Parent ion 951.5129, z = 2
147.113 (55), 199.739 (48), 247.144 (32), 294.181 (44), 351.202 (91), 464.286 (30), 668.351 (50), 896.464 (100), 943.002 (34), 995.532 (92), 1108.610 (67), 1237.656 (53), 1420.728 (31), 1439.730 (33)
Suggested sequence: VFVQH(cam)IDVLENSLGFK
Posterior probability: 65%
Next best: anything else 35%
Ions assigned:
147.113: y1
247.144: b2
294.181: y2
351.202: y3
464.286: y4
668.351: b5
896.464: b7
943.002: parent-NH3²⁺
995.532: b8
1108.610: b9
1237.656: b10
1420.728: b12-H2O

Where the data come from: In terms of species, the sample is from Rattus norvegicus. Sample conditions: method: nanoLC-MS/MS, data-dependent acquisition, label-free. The protein sample was treated with trypsin for digestion.